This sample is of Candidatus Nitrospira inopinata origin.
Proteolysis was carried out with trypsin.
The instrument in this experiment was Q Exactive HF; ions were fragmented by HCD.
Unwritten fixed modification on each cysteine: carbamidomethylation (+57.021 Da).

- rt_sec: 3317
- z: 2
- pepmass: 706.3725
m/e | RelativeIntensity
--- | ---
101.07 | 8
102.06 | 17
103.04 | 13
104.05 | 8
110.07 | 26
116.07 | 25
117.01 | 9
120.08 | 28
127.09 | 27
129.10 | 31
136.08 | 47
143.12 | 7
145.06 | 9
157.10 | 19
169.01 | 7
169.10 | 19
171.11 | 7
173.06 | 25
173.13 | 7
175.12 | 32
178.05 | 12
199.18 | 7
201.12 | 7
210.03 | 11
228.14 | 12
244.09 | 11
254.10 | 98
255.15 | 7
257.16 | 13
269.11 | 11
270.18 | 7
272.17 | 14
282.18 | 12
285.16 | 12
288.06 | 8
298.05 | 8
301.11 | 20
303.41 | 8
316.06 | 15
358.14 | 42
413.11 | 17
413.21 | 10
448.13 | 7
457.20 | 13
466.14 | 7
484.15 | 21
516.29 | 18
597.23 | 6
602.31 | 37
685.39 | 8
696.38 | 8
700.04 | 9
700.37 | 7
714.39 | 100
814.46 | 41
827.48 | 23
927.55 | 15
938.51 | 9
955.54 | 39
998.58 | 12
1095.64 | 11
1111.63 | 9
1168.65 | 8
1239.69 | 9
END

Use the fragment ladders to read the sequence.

From precursor m/z 706.3725 and charge 2+, the neutral mass comes to 1410.730 Da.

Starting from water plus a proton (19.018), the y series reads from the C-terminus:
y1 175.12: +156.10 = R
y2 272.17: +97.05 = P
y4 516.29: +244.12 = a gap that could be F + P, or L/I + M
y6 714.39: +198.10 = a gap that could be P + T
y7 827.48: +113.09 = L/I
y8 955.54: +128.06 = Q
y(n) 1111.63: +156.09 = a gap that could be R, or G + V
y(n) 1168.65: +57.02 = G
y(n) 1239.69: +71.04 = A
The whole peptide (MH+) lies 172.05 above the last y ion, matching a gap that could be D + G

b ions in order from the N-terminus, measured from a proton (1.007):
b(n) 173.06: +172.05 = a gap that could be D + G
b(n) 244.09: +71.03 = A
b(n) 301.11: +57.02 = G
b(n) 358.14: +57.03 = G
b(n) 457.20: +99.06 = V

Reading, N- to C-terminus: [172.05 Da]AGGVQL[198.10 Da][244.12 Da]PR (unresolved stretches are given as masses). Leu and Ile weigh the same, so both are written L.

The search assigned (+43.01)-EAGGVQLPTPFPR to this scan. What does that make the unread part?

The gap of 172.05 is (+43.01)-E, calculated 172.048.
The gap of 198.10 is PT, calculated 198.100.
The gap of 244.12 is PF, calculated 244.121.
The peptide's calculated mass is 1410.726 Da.

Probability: 0.90
What each peak is:
714.39 y6
358.14 b4
955.54 y8
175.12 y1
120.08 imm F
173.06 b1
827.48 y7
301.11 b3
516.29 y4
102.06 imm E
272.17 y2
457.20 b5
285.16 GVQ internal
244.09 b2
1239.69 y12
938.51 y8-NH3
145.06 a1
1111.63 y10
101.07 imm Q
1168.65 y11
696.38 y6-H2O
255.15 y2-NH3